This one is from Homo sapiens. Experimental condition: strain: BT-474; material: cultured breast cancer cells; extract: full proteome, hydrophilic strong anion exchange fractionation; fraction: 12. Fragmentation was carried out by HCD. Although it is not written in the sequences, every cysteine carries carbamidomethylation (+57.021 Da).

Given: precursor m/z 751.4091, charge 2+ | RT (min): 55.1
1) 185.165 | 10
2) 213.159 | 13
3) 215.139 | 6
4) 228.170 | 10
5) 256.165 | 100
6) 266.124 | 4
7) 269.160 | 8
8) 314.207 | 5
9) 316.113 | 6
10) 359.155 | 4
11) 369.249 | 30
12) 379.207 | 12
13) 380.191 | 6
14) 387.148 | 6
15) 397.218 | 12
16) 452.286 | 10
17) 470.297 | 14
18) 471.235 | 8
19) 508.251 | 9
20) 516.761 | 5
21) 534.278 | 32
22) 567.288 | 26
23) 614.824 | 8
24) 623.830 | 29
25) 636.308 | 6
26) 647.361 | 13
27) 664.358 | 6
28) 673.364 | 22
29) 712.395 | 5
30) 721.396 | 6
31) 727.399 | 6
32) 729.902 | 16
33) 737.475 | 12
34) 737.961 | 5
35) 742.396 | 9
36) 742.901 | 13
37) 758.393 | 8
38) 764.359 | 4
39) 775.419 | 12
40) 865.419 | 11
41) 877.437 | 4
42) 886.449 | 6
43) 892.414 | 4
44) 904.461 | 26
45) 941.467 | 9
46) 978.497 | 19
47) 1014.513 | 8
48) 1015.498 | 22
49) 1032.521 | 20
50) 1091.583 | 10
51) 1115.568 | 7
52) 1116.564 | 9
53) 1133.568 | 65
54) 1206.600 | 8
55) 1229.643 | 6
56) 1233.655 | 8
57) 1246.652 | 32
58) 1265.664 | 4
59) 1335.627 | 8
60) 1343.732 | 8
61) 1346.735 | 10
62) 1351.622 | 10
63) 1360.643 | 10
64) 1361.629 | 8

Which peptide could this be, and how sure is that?
[+43.0058]-LVLTQEQLHQLH
Reliability: 99%
Close rivals: none found

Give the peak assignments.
{"269.160": "y2", "397.218": "y3", "534.278": "y4", "647.361": "y5", "775.419": "y6", "904.461": "y7", "1032.521": "y8", "516.761": "y8(2+)", "1133.568": "y9", "567.288": "y9(2+)", "1246.652": "y10", "623.830": "y10(2+)", "673.364": "y11(2+)", "256.165": "b2", "369.249": "b3", "470.297": "b4", "727.399": "b6", "1233.655": "b10", "1346.735": "b11", "379.207": "y3-18", "380.191": "y3-17", "758.393": "y6-17", "886.449": "y7-18", "1014.513": "y8-18", "1015.498": "y8-17", "508.251": "y8-17(2+)", "614.824": "y10-18(2+)", "664.358": "y11-18(2+)", "452.286": "b4-18", "228.170": "a2", "742.901": "precursor-17(2+)", "185.165": "internal VL-28", "213.159": "internal VL", "215.139": "internal LT", "266.124": "internal HQ", "314.207": "internal VLT", "359.155": "internal TQE"}

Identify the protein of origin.
Dynactin subunit 1 (DCTN1, Q14203), residues 1262 to 1273.

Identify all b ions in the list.
b2, b3, b4, b6, b10 and b11.

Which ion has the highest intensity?
Assignment for m/z 256.165: b2, i.e. the first 2 residues (LV), charge 1+.

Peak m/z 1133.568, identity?
The ion y9 accounts for m/z 1133.568: the last 9 residues (TQEQLHQLH), charge 1+.